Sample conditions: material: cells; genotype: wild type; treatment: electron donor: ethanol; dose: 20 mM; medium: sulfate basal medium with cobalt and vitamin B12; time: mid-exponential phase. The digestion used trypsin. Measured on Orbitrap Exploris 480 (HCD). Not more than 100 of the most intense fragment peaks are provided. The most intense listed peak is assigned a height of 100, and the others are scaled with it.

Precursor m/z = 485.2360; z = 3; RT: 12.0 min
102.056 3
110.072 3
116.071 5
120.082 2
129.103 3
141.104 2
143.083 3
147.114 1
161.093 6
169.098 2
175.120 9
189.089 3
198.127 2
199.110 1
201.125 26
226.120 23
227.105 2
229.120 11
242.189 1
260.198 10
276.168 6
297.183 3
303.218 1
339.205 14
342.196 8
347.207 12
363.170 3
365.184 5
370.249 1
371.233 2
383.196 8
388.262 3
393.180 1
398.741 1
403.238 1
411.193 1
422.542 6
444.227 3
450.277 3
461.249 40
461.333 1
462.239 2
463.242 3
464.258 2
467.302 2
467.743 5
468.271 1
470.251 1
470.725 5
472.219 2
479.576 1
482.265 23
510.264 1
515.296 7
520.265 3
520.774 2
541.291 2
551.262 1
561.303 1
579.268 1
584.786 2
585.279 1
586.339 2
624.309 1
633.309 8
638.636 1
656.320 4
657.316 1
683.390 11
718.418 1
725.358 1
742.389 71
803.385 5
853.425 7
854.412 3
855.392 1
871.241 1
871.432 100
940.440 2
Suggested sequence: STPEVHFDAASHR, probability 90%
Modifications: none | Calculated mass: 1452.6746 Da | Error: +8.0 ppm | Explained intensity: 12% | Backbone bonds with an ion: 9 of 12 | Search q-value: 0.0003 | From protein: SiaC family regulatory phosphoprotein domain-containing protein (C3Y92_07500, A0A4P6I060) | Residues whose order the peaks leave open: S1-T2, A10-H12
Interpreted peaks: y1+ 175.120; y11++ 633.309; y11+++ 422.542; a2+ 161.093; y8++ 470.725; y7+ 803.385; y6+ 656.320; b2+ 189.089; imm. E 102.056; y9++ 520.265; imm. H 110.072; y8+ 940.440; y5+ 541.291; y10++ 584.786; imm. F 120.082; y11-H2O++ 624.309; y4+ 470.251